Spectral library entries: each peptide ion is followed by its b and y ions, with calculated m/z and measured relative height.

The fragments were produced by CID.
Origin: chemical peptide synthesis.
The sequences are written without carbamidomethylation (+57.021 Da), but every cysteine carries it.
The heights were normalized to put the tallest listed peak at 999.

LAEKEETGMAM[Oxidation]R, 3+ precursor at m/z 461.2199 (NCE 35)
175.119 24 y1
185.128 126 b2
197.099 15 y3²⁺
262.620 45 y4²⁺
286.158 9 b5²⁺
291.130 64 y5²⁺
314.171 20 b3
322.154 51 y2
341.654 62 y6²⁺
350.679 27 b6²⁺
393.191 334 y3
401.203 114 b7²⁺
406.175 17 y7²⁺
429.714 82 b8²⁺
442.266 29 b4
495.234 74 b9²⁺
524.232 126 y4
530.753 25 b10²⁺
534.744 53 y9²⁺
571.309 19 b5
581.253 216 y5
599.266 999 y10²⁺
604.270 11 b11²⁺
634.784 310 y11²⁺
682.301 27 y6
700.351 42 b6
801.399 53 b7
811.344 4 y7
858.420 75 b8
940.386 7 y8
989.461 9 b9
1060.498 1 b10
1068.481 1 y9

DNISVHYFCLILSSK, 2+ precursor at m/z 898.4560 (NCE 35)
321.177 127 y3
343.161 50 b3
415.196 17 b7²⁺
430.193 26 b4
434.261 176 y4
484.268 44 y8²⁺
529.262 21 b5
547.345 106 y5
625.287 75 b10²⁺
634.329 210 y10²⁺
660.429 93 y6
666.321 254 b6
681.829 84 b11²⁺
683.863 156 y11²⁺
727.379 375 y12²⁺
738.371 34 b12²⁺
783.921 221 y13²⁺
820.460 208 y7
825.403 90 b14²⁺
829.384 215 b7
840.943 755 y14²⁺
967.528 347 y8
976.452 150 b8
1130.591 619 y9
1136.483 256 b9
1249.567 260 b10
1267.650 999 y10
1362.651 325 b11
1366.719 114 y11
1453.751 228 y12
1475.735 175 b12
1562.767 20 b13
1649.799 105 b14

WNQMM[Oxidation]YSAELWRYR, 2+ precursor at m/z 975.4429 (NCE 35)
301.130 7 b2
338.182 31 y2
429.188 31 b3
494.283 38 y3
497.267 9 y7²⁺
560.229 66 b4
680.363 54 y4
707.264 7 b5
761.352 65 y11²⁺
793.447 298 y5
806.855 26 b12²⁺
825.382 67 y12²⁺
882.403 54 y13²⁺
888.387 58 b13²⁺
922.489 112 y6
957.359 999 b7
993.526 28 y7
1080.558 33 y8
1157.439 19 b9
1243.622 33 y9
1270.523 5 b10
1521.698 9 y11
1612.703 24 b12
1775.767 50 b13

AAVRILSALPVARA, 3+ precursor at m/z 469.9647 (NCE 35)
143.081 1 b2
159.100 1 y3²⁺
242.150 1 b3
246.156 5 y2
256.171 1 b5²⁺
257.161 377 y5²⁺
312.713 14 b6²⁺
313.703 32 y6²⁺
317.193 34 y3
349.221 2 y7²⁺
356.229 9 b7²⁺
391.748 208 b8²⁺
392.737 18 y8²⁺
398.251 5 b4
416.262 41 y4
448.290 821 b9²⁺
449.279 302 y9²⁺
496.816 25 b10²⁺
511.335 4 b5
513.314 999 y5
546.350 10 b11²⁺
581.869 15 b12²⁺
583.872 3 y11²⁺
624.419 14 b6
626.398 15 y6
633.406 11 y12²⁺
659.919 6 b13²⁺
697.436 4 y7
711.451 7 b7
782.488 241 b8
784.468 22 y8
895.572 141 b9
897.552 13 y9
992.625 1 b10
1166.737 1 y11

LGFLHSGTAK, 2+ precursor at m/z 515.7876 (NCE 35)
147.113 8 y1
171.113 24 b2
218.150 22 y2
300.659 123 y6²⁺
318.181 350 b3
319.198 62 y3
328.182 1 b6²⁺
357.201 125 y7²⁺
376.219 90 y4
407.216 2 b8²⁺
430.735 519 y8²⁺
431.265 249 b4
442.735 5 b9²⁺
459.246 931 y9²⁺
463.251 460 y5
568.324 261 b5
600.310 999 y6
655.356 69 b6
712.378 27 b7
713.394 432 y7
813.425 56 b8
860.462 114 y8
884.462 153 b9
917.484 93 y9

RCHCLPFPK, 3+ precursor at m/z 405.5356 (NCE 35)
147.113 106 y1
159.073 18 b2²⁺
196.121 9 y3²⁺
227.603 130 b3²⁺
244.166 504 y2
301.189 26 y5²⁺
307.618 999 b4²⁺
317.139 72 b2
364.160 867 b5²⁺
381.204 205 y6²⁺
391.234 248 y3
412.686 90 b6²⁺
449.734 83 y7²⁺
454.198 317 b3
486.221 660 b7²⁺
488.287 965 y4
529.749 66 y8²⁺
534.747 297 b8²⁺
601.371 116 y5
614.229 128 b4
727.313 158 b5
761.401 72 y6
824.365 4 b6
898.460 3 y7
971.434 20 b7
1068.487 1 b8

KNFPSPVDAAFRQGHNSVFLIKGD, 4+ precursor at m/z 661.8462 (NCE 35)
191.066 8 y2
243.145 28 b2
244.137 9 b4²⁺
273.168 3 y5²⁺
287.653 4 b5²⁺
319.161 165 y3
336.179 10 b6²⁺
346.703 16 y6²⁺
377.205 6 y10³⁺
390.214 68 b3
396.212 5 y11³⁺
396.237 5 y7²⁺
432.245 138 y4
438.898 3 y12³⁺
443.227 12 b8²⁺
444.235 6 b12³⁺
478.745 27 b9²⁺
487.266 12 b4
514.264 29 b10²⁺
545.329 171 y5
551.615 153 b15³⁺
563.634 25 y15³⁺
565.304 32 y10²⁺
574.298 100 b5
587.313 472 y16³⁺
587.798 472 b11²⁺
593.814 46 y11²⁺
618.640 404 b17³⁺
625.655 91 y17³⁺
651.662 332 b18³⁺
665.849 12 b12²⁺
671.351 9 b6
691.029 426 y19³⁺
692.398 894 y6
720.039 79 y20³⁺
729.878 89 b13²⁺
735.894 22 y13²⁺
752.390 999 y21³⁺
758.389 70 b14²⁺
770.420 127 b7
776.075 294 b21³⁺
791.466 215 y7
801.413 201 y22³⁺
809.428 187 y14²⁺
818.773 142 b22³⁺
826.918 351 b15²⁺
837.780 53 b23³⁺
839.428 195 y23³⁺
844.947 139 y15²⁺
878.498 150 y8
880.466 152 y16²⁺
883.940 23 b16²⁺
885.446 219 b8
927.456 42 b17²⁺
937.979 275 y17²⁺
956.484 25 b9
976.990 79 b18²⁺
987.513 54 y18²⁺
992.541 75 y9
1027.521 55 b10
1036.040 204 y19²⁺
1050.524 38 b19²⁺
1079.556 77 y20²⁺
1107.066 87 b20²⁺
1128.082 544 y21²⁺
1129.600 344 y10
1163.608 61 b21²⁺
1186.621 4 y11
1201.616 1 y22²⁺
1258.638 1 y23²⁺
1314.680 2 y12
1330.690 2 b12
1470.781 1 y13
1515.770 1 b14
1759.924 1 y16

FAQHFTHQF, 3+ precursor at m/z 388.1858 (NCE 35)
166.086 317 y1
216.106 11 y3²⁺
219.113 197 b2
242.619 98 b4²⁺
294.145 97 y2
316.153 51 b5²⁺
340.164 147 y5²⁺
347.171 24 b3
408.693 71 y6²⁺
431.204 21 y3
435.206 279 b7²⁺
472.722 509 y7²⁺
484.230 87 b4
499.236 442 b8²⁺
508.241 999 y8²⁺
532.251 119 y4
631.299 5 b5
679.320 89 y5
816.379 13 y6
869.405 7 b7